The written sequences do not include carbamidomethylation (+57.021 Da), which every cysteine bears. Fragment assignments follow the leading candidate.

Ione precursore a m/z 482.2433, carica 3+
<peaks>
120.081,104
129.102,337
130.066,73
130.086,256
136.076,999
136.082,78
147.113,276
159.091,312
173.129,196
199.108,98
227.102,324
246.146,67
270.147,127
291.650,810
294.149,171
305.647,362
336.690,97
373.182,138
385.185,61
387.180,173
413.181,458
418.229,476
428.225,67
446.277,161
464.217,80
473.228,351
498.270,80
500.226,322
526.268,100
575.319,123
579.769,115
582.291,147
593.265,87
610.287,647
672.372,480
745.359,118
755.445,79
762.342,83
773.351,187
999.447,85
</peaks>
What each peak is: 147.113 is y(1) +K, 446.277 is y(3) +WI, 575.319 is y(4) +E, 672.372 is y(5) +P, 336.690 is y(5) 2+, 473.228 is b(3) +[Carbamyl]-RLC, 610.287 is b(4) +H, 305.647 is b(4) 2+, 773.351 is b(5) +Y, 387.180 is b(5) 2+, 999.447 is b(7) +PE, 500.226 is b(7) 2+, 593.265 is b(8) 2+ +W, 129.102 is y(1)-H2O, 130.086 is y(1)-NH3, 582.291 is a(4), 745.359 is a(5), 199.108 is int(PE-CO), 227.102 is int(PE), 413.181 is int(PEW), 526.268 is int(PEWI), 136.076 is Y immonium, 159.091 is W immonium
Plausible peptides:
  [Carbamyl]-RLCHYPEWIK	0.80

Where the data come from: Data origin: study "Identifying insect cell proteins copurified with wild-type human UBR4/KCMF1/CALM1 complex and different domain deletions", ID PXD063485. The origin of the sample is Trichoplusia ni. Enzyme: trypsin. Instrument: Orbitrap Exploris 480 (fragmentation by HCD).